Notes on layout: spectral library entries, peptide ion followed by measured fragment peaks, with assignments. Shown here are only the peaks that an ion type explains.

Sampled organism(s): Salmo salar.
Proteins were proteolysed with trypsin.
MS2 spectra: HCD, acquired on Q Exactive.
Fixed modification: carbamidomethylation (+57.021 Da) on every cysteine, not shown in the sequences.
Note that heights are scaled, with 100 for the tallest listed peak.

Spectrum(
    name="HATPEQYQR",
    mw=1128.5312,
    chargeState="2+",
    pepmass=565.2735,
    peaks=[(101.071,5,"imm. Q"),(102.055,4,"imm. E"),(110.071,100,"imm. H"),(136.075,10,"imm. Y"),(173.091,5,"internal AT"),(175.119,11,"y(1)"),(181.108,41,"a(2)"),(209.103,99,"b(2)"),(310.151,11,"b(3)"),(556.263,11,"p-H2O++"),(556.766,12,"p-NH3++"),(820.391,44,"y(6)"),(903.425,10,"y(7)-H2O"),(921.444,33,"y(7)"),(992.476,23,"y(8)")]
)
How sure: 95%

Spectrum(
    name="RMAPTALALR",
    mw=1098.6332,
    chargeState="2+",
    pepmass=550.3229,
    peaks=[(112.087,19,"imm. R-NH3"),(157.108,23,"y(1)-H2O"),(158.093,16,"y(1)-NH3"),(175.119,95,"y(1)"),(185.128,11,"internal AL"),(271.122,15,"b(2)-NH3"),(271.176,21,"y(2)-NH3"),(300.137,6,"internal MAP"),(342.214,8,"y(3)-NH3"),(359.186,6,"b(3)"),(371.207,7,"b(7)++"),(541.318,8,"p-H2O++"),(541.811,100,"p-NH3++"),(611.297,7,"b(6)-NH3"),(628.321,26,"b(6)"),(644.404,6,"y(6)"),(897.532,25,"a(9)"),(925.530,19,"b(9)"),(943.541,31,"y(9)")]
)
How sure: 99%

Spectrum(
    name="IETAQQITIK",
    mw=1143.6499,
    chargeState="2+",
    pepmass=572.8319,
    peaks=[(101.071,70,"imm. Q"),(102.055,11,"imm. E"),(129.102,11,"y(1)-H2O"),(130.087,9,"y(1)-NH3"),(145.097,12,"internal TA-CO"),(147.113,22,"y(1)"),(173.092,9,"internal TA"),(200.103,10,"internal AQ"),(214.153,9,"internal QI-CO"),(215.139,100,"a(2)"),(242.150,7,"internal QI"),(243.134,61,"b(2)"),(257.124,47,"internal QQ"),(301.150,9,"internal TAQ"),(326.171,11,"b(3)-H2O"),(328.162,8,"internal AQQ"),(344.179,10,"b(3)"),(361.245,21,"y(3)"),(429.206,9,"internal TAQQ"),(474.328,17,"y(4)"),(602.385,15,"y(5)"),(713.411,8,"y(6)-NH3"),(730.439,13,"y(6)"),(801.487,18,"y(7)"),(902.529,39,"y(8)"),(1013.552,7,"y(9)-H2O"),(1031.565,7,"y(9)")]
)
How sure: 99%

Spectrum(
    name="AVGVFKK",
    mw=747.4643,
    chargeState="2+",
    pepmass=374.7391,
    peaks=[(120.081,13,"imm. F"),(129.102,55,"y(1)-H2O"),(130.086,5,"y(1)-NH3"),(143.118,100,"a(2)"),(147.112,8,"y(1)"),(157.097,3,"internal VG"),(171.112,19,"b(2)"),(228.135,4,"b(3)"),(257.197,3,"y(2)-H2O"),(261.175,1,"y(4)++"),(275.207,10,"y(2)"),(276.170,26,"internal FK"),(289.686,2,"y(5)++"),(304.167,3,"internal GVF"),(339.221,5,"y(6)++"),(422.275,12,"y(3)"),(521.346,3,"y(4)"),(578.365,43,"y(5)"),(677.433,2,"y(6)")]
)
How sure: 99%

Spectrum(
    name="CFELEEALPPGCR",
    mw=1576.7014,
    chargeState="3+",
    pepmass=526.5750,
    peaks=[(102.055,14,"imm. E"),(120.081,52,"imm. F"),(175.118,38,"y(1)"),(245.113,13,"y(4)++"),(280.110,9,"a(2)"),(293.641,57,"y(5)++"),(308.105,11,"b(2)"),(437.148,19,"b(3)"),(489.222,60,"y(4)"),(550.228,8,"b(4)"),(569.248,15,"y(5)-NH3"),(586.275,100,"y(5)"),(679.272,9,"b(5)")]
)
How sure: 99%